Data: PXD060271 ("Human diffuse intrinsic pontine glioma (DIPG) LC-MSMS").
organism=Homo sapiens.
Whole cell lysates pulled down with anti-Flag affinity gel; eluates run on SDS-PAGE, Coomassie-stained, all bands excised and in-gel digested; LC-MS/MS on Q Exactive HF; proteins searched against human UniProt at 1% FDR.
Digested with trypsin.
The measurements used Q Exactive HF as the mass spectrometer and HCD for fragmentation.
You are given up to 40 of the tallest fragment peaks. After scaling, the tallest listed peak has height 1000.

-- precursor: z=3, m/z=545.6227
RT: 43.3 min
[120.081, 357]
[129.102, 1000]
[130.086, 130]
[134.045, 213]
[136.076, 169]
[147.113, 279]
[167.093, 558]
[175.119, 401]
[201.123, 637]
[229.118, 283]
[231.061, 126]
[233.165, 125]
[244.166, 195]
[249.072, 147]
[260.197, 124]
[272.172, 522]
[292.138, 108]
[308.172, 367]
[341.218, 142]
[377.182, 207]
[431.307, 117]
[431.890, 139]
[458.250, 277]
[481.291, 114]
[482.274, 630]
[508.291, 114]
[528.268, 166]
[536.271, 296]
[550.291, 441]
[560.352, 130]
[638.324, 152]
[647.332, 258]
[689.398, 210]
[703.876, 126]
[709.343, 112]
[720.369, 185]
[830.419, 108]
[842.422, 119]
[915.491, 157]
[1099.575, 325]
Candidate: DLLH[Carbamidomethyl]PSPEEEKRK
Posterior probability: 90%
Alternatives: none
Modified residues: carbamidomethylation on H4
Formula: C70H115N21O24
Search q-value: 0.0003
From protein: Small ribosomal subunit protein eS27 (RPS27, P42677)
Position in protein: 6-18
Neutral mass: 1633.846 Da
Order not fixed by the main ion series: D1-L2, P5-S6, P7-E8, K11-R12
Peak assignments: 129.102: y1-H2O, 201.123: a2, 550.291: y9++, 1099.575: y9, 229.118: b2, 147.113: y1, 458.250: y7++, 647.332: y10++, 689.398: y5, 720.369: b6, 915.491: y7, 638.324: y10-H2O++, 431.890: y10+++, 130.086: y1-NH3, 560.352: y4, 703.876: y11++, 431.307: y3